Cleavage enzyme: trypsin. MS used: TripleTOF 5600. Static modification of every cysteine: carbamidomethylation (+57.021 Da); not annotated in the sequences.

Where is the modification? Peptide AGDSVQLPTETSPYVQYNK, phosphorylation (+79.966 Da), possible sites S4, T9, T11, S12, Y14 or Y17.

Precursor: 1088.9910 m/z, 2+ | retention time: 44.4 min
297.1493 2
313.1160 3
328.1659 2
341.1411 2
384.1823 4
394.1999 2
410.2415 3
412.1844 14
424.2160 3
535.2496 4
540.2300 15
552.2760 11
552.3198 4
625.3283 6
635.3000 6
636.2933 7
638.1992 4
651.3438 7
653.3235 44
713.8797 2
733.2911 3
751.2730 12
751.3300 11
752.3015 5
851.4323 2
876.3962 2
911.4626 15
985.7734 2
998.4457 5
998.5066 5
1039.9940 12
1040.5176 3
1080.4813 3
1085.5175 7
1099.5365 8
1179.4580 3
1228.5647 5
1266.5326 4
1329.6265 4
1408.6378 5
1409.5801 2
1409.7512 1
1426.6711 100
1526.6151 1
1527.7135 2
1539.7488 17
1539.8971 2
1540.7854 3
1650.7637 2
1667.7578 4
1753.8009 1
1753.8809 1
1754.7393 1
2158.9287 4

The observation of y11 at 1329.6265, y12 at 1426.6711 and y13 at 1539.7488 is consistent with S4 and inconsistent with T9. Localization to S4 is in line with y9 at 1099.5365, y12 at 1426.6711 and y13 at 1539.7488; localization to T11 is not. The modification must be on S4, not on S12, to fit y10 at 1228.5647, y12 at 1426.6711 and y13 at 1539.7488. So it is S4: AGDS(ph)VQLPTETSPYVQYNK.

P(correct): 99%
Fragment assignments:
  1426.67 y12
  653.32 b7-H3PO4
  1539.75 y13
  911.46 y7
  412.18 b5-H3PO4
  1039.99 precursor-H3PO4++
  552.28 y4
  1099.54 y9
  651.34 y5
  1228.56 y10
  998.51 y8
  535.25 y4-NH3
  1266.53 b12
  1329.63 y11
  424.22 y3
  313.12 b4-H3PO4
  733.29 b7-H2O
  1080.48 precursor-NH3++
  851.43 b9-H3PO4
  1527.71 b15-H3PO4
  1526.62 b14
  1753.80 b16